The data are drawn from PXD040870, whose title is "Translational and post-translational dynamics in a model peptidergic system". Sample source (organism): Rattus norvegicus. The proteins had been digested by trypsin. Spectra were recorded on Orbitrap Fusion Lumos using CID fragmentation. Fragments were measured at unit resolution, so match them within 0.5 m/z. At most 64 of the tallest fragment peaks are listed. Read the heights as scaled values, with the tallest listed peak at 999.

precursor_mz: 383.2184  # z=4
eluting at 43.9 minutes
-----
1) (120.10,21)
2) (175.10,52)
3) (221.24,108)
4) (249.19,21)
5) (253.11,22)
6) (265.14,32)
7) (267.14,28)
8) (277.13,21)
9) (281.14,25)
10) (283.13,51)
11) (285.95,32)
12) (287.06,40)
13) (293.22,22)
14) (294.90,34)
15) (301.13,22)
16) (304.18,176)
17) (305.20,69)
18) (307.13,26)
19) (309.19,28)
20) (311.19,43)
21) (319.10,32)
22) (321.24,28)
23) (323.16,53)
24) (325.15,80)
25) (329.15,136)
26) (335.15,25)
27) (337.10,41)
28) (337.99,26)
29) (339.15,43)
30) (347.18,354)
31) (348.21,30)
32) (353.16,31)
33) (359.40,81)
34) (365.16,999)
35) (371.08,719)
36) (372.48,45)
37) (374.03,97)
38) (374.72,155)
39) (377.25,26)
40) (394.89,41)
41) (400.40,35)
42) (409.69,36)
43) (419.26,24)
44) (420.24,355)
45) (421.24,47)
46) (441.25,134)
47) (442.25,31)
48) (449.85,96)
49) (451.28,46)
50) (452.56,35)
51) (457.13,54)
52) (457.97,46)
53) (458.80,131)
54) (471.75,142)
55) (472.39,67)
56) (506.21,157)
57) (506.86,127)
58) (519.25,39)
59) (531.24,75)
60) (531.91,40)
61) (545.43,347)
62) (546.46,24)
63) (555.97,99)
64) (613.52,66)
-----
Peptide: [+304.2071]-DVLRPGFHER, very high, 99%
Formula: C62[13C]7H109N19[15N]2O18; Calculated mass: 1528.8435 Da; Mass error: +0.6 ppm; Backbone bonds with an ion: 7 of 9; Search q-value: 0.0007; Precursor neutral mass: 1528.844 Da
Peak assignments:
y1 +R: 175.10
y2 +E: 304.18
y3 +H: 441.25
y3^2+: 221.24
y7^2+: 449.85
y8^2+ +L: 506.21
y9^2+ +V: 555.97
y9^3+: 371.08
b1 +[+304.2071]-D: 420.24
b2 +V: 519.25
b6^2+: 471.75
b7^2+ +F: 545.43
immonium F: 120.10
b1 13C: 421.24
y3 13C: 442.25